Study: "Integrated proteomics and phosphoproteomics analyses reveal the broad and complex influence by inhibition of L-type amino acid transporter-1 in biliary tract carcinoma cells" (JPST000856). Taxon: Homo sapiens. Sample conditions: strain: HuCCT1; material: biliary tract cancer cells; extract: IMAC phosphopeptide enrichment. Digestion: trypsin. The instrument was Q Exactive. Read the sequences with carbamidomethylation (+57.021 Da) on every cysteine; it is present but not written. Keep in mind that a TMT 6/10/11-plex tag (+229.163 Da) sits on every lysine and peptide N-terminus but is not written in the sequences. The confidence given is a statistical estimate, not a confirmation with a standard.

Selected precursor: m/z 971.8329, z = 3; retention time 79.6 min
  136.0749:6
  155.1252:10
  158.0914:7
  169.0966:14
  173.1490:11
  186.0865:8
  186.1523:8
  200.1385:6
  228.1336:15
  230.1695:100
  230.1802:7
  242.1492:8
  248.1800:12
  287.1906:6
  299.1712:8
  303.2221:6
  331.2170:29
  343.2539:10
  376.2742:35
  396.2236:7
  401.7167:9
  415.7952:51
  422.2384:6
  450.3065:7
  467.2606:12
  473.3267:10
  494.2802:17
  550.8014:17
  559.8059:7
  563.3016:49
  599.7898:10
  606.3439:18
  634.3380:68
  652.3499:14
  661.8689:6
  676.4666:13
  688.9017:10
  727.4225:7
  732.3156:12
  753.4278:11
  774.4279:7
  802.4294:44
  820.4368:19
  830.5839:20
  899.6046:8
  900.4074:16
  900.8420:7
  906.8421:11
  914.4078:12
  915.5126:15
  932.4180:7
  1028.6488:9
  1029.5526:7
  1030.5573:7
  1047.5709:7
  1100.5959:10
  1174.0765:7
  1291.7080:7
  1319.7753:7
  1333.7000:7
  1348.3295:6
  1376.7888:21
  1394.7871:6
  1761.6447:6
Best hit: TYS(ph)APAINAIQGGSFES(ph)PKK
Estimated probability: 0.99
Modified residues: phosphorylation on S3 and phosphorylation on S17
Molecular formula: C116[13C]12H206N27[15N]3O42P2
Monoisotopic mass: 2912.4695 Da
Error: +2.5 ppm
Bond coverage: 6 of 19
From protein: Oxysterol-binding protein-related protein 3 (OSBPL3, Q9H4L5)
Protein positions: 249-268
Order not fixed by the main ion series: S3-A4, P5-A6, I7-S17, P18-K19
Peaks accounted for:
  136.0749:6 (imm. Y)
  155.1252:10 (none)
  158.0914:7 (internal NA-CO)
  169.0966:14 (internal AP)
  173.1490:11 (none)
  186.0865:8 (internal NA)
  186.1523:8 (none)
  200.1385:6 (internal IN-CO)
  228.1336:15 (internal IN)
  230.1695:100 (whole tag)
  230.1802:7 (none)
  242.1492:8 (internal IQ)
  248.1800:12 (none)
  287.1906:6 (none)
  299.1712:8 (internal AIN)
  303.2221:6 (a1)
  331.2170:29 (b1)
  343.2539:10 (none)
  376.2742:35 (y1)
  396.2236:7 (internal PAIN)
  401.7167:9 (none)
  415.7952:51 (y3 2+)
  422.2384:6 (none)
  450.3065:7 (y4-H3PO4 2+)
  467.2606:12 (internal PAINA)
  473.3267:10 (none)
  494.2802:17 (b2)
  550.8014:17 (none)
  559.8059:7 (none)
  563.3016:49 (b3-H3PO4)
  599.7898:10 (none)
  606.3439:18 (none)
  634.3380:68 (b4-H3PO4)
  652.3499:14 (none)
  661.8689:6 (none)
  676.4666:13 (none)
  688.9017:10 (y9-H3PO4 2+)
  727.4225:7 (none)
  732.3156:12 (b4)
  753.4278:11 (none)
  774.4279:7 (none)
  802.4294:44 (b6-H3PO4)
  820.4368:19 (none)
  830.5839:20 (y3)
  899.6046:8 (y4-H3PO4)
  900.4074:16 (b6)
  900.8420:7 (none)
  906.8421:11 (none)
  914.4078:12 (none)
  915.5126:15 (b7-H3PO4)
  932.4180:7 (none)
  1028.6488:9 (y5-H3PO4)
  1029.5526:7 (b8-H3PO4)
  1030.5573:7 (b8-H3PO4 isotope)
  1047.5709:7 (none)
  1100.5959:10 (b9-H3PO4)
  1174.0765:7 (none)
  1291.7080:7 (none)
  1319.7753:7 (y8-H3PO4)
  1333.7000:7 (none)
  1348.3295:6 (none)
  1376.7888:21 (y9-H3PO4)
  1394.7871:6 (none)
  1761.6447:6 (none)